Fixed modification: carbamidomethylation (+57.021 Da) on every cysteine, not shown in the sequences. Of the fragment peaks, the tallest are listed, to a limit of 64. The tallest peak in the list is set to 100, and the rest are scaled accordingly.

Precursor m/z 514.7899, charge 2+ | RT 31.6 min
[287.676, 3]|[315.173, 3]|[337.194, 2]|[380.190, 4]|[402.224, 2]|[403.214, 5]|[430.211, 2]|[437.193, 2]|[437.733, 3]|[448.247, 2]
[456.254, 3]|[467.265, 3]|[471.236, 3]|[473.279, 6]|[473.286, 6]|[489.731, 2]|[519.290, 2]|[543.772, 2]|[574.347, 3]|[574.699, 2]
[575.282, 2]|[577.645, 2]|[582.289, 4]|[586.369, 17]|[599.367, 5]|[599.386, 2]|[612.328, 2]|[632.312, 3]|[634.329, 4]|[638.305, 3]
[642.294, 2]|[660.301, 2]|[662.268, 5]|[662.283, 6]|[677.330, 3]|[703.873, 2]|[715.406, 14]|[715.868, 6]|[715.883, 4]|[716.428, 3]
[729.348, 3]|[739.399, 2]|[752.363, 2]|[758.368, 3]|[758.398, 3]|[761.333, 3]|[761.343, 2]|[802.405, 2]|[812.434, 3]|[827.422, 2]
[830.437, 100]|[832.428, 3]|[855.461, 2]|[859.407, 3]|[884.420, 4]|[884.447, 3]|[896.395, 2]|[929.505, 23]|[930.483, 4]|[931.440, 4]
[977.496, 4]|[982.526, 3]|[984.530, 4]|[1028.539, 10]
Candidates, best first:
#1 VVDEINALR	firm, 99%
Chemical formula: C44H77N13O15; Theoretical neutral mass: 1027.5662 Da; Intensity explained: 48%; Bonds covered: 5 of 8; Precursor neutral mass: 1027.565 Da; Residues whose order the peaks leave open: N6-R9
Identified fragments:
  456.254 y(4)-NH3
  473.286 y(4)
  586.369 y(5)
  715.406 y(6)
  812.434 y(7)-H2O
  830.437 y(7)
  929.505 y(8)

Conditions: Sampled organism(s): Chryseobacterium nematophagum. Conditions of this sample: material: culture supernatant (secreted proteins); time: overnight culture; extract: TCA precipitation. The protease here was trypsin. Tandem mass spectra were obtained on timsTOF HT.